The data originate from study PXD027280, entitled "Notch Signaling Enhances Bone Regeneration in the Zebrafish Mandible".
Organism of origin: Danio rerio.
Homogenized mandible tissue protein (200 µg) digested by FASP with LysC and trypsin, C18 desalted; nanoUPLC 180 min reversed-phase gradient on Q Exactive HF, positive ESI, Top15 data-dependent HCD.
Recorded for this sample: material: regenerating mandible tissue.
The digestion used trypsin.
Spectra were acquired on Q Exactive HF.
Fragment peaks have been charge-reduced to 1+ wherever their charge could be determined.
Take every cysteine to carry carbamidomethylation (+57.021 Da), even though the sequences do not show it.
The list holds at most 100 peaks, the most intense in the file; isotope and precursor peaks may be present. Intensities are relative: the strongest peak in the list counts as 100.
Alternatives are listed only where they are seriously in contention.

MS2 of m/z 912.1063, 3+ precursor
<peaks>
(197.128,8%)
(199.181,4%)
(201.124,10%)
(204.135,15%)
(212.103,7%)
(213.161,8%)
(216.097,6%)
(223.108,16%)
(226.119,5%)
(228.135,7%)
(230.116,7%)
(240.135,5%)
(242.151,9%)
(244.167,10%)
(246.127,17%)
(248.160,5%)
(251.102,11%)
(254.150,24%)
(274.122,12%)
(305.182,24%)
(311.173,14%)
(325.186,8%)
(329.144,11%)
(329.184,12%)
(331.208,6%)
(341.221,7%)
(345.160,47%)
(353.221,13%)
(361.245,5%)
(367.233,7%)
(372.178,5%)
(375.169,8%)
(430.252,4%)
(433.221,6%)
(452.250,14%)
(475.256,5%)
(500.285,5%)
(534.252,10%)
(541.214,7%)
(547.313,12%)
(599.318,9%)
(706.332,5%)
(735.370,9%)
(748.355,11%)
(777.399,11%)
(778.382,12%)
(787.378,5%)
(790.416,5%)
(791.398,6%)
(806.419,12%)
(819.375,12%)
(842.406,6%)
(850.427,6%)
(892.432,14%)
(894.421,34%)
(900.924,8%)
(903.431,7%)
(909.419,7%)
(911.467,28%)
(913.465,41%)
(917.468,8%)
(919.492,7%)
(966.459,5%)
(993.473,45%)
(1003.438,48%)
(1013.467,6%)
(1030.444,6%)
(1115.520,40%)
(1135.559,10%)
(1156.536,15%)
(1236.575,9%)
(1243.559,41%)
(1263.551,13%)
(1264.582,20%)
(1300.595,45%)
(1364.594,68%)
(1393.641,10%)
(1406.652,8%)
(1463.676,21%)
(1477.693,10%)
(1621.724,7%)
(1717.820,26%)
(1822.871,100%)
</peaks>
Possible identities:
  AASVLFVDNPVGTGYSYTDTEDALTK (99%)
Modified residues: none | Molecular formula: C121H184N28O44 | Precursor error: -1.8 ppm | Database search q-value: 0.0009 | Protein's organism: Danio rerio | Order not shown by the fragments: A1-S3, L5-D8, P10-V11, G12-T13, T20-E21, D22-A23, T25-K26
Annotation:
b3-18	212.103
internal GTG	216.097
b3	230.116
y2	248.160
internal PVG	254.150
b4-18	311.173
internal VDN	329.144
b4	329.184
y3	361.245
internal LFVD	475.256
y5	547.313
y7	777.399
y8	892.432
y17-17(2+)	900.924
y17(2+)	909.419
b9	917.468
y18(2+)	966.459
y9	993.473
y10	1156.536
y11	1243.559
y12	1406.652
y13	1463.676
y15	1621.724